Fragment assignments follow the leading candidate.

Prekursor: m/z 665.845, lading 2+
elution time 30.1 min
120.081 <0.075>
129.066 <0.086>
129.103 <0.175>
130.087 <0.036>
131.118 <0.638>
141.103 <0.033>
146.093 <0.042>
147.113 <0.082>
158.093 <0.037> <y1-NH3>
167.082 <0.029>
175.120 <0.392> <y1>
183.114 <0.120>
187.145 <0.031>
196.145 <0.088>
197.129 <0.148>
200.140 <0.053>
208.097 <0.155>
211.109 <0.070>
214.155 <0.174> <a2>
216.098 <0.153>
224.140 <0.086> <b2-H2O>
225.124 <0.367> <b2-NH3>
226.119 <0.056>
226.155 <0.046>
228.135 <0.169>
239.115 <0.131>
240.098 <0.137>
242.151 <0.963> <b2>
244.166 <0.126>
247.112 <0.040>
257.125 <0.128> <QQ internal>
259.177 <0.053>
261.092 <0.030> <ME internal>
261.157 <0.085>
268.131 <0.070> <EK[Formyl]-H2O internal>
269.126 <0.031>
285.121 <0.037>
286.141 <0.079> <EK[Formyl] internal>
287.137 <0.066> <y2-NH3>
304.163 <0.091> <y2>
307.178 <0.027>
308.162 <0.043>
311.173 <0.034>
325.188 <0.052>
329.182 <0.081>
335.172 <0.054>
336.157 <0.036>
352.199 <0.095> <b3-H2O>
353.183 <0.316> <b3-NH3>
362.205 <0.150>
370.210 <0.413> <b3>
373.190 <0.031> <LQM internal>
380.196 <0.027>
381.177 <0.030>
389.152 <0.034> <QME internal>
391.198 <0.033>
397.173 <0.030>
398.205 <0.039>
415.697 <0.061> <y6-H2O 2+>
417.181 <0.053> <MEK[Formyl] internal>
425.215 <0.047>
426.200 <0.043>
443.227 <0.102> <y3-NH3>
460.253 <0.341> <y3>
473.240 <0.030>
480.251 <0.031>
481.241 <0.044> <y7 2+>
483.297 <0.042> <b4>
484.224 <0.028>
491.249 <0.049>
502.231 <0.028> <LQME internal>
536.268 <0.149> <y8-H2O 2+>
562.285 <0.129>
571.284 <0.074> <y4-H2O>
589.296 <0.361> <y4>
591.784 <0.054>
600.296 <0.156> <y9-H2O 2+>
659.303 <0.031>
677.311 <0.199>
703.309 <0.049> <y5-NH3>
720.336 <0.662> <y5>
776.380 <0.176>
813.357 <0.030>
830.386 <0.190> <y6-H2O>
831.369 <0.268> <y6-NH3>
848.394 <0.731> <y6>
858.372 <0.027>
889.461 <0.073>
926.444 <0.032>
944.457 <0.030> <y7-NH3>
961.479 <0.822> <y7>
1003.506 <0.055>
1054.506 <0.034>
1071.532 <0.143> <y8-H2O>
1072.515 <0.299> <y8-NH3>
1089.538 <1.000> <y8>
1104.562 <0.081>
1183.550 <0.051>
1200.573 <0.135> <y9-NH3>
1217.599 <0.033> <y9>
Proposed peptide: LQQLQMEK[Formyl]ER
Estimated confidence: probable, 90%
Theoretical neutral mass: 1329.6711 Da; Bond coverage: 9 of 9; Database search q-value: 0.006; From protein: Transcriptional coactivator YAP1 (YAP1, P46937); Species: Homo sapiens; Measured neutral mass: 1329.675 Da; Order taken from the database: none

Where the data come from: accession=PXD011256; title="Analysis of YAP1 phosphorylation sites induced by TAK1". Material from Homo sapiens was analysed. Conditions of this sample: strain: HEK293T; material: cells; genotype: Flag-YAP with HA-TAK1 overexpression; extract: anti-Flag immunoprecipitate (YAP). Digestion of the proteins employed trypsin. Measured on LTQ Orbitrap Elite (HCD).